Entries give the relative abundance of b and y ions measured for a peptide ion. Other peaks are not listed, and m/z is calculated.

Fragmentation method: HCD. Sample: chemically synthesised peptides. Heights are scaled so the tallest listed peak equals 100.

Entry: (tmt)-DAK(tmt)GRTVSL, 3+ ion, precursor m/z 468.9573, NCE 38
	632.373 <4.6> [y6]
	593.869 <3.1> [b7²⁺]
	575.351 <1.5> [y5]
	544.335 <6.2> [b6²⁺]
	530.837 <100.0> [y8²⁺]
	495.319 <6.2> [y7²⁺]
	493.811 <6.2> [b5²⁺]
	419.250 <6.2> [y4]
	415.760 <24.6> [b4²⁺]
	387.250 <63.1> [b3²⁺]
	345.197 <53.9> [b1]
	219.134 <66.2> [y2]
	132.102 <33.8> [y1]

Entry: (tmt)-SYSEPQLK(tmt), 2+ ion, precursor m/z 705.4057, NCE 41
	1093.609 <5.0> [y7]
	1034.536 <7.0> [b7]
	930.546 <10.0> [y6]
	921.452 <26.0> [b6]
	843.514 <7.0> [y5]
	793.393 <11.0> [b5]
	714.471 <100.0> [y4]
	696.340 <71.0> [b4]
	617.418 <9.0> [y3]
	567.298 <48.0> [b3]
	489.360 <41.0> [y2]
	480.266 <36.0> [b2]
	376.276 <61.0> [y1]
	357.739 <2.0> [y4²⁺]
	317.202 <53.0> [b1]

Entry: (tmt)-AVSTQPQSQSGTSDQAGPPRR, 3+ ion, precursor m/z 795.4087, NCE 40
	1443.693 <3.0> [y14]
	1228.603 <5.0> [y12]
	1141.571 <3.0> [y11]
	1105.554 <5.0> [b20²⁺]
	1042.509 <4.0> [y20²⁺]
	1028.557 <4.0> [b8]
	992.975 <5.0> [y19²⁺]
	983.502 <3.0> [y9]
	949.459 <3.0> [y18²⁺]
	941.525 <7.0> [b7]
	896.470 <2.0> [y8]
	834.906 <16.0> [y16²⁺]
	813.467 <2.0> [b6]
	781.443 <20.0> [y7]
	716.414 <100.0> [b5]
	678.834 <2.0> [y13²⁺]
	653.384 <5.0> [y6]
	614.805 <3.0> [y12²⁺]
	588.355 <40.0> [b4]
	582.347 <8.0> [y5]
	542.778 <2.0> [y10²⁺]
	525.326 <5.0> [y4]
	492.254 <4.0> [y9²⁺]
	487.308 <30.0> [b3]
	448.738 <1.0> [y8²⁺]
	428.273 <3.0> [y3]
	400.276 <35.0> [b2]
	391.225 <46.0> [y7²⁺]
	327.196 <7.0> [y6²⁺]
	301.207 <36.0> [b1]
	291.677 <7.0> [y5²⁺]
	263.166 <9.0> [y4²⁺]
	175.119 <36.0> [y1]

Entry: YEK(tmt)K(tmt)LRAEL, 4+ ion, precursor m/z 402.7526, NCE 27
	601.367 <14.0> [y5]
	504.318 <2.0> [b4²⁺]
	492.969 <61.0> [b8³⁺]
	488.283 <9.0> [y4]
	482.313 <85.0> [y8³⁺]
	479.816 <45.0> [y6²⁺]
	449.955 <2.0> [b7³⁺]
	439.299 <100.0> [y7³⁺]
	426.276 <6.0> [b6³⁺]
	336.548 <4.0> [b4³⁺]
	325.689 <10.0> [b3²⁺]
	293.113 <10.0> [b2]
	132.102 <8.0> [y1]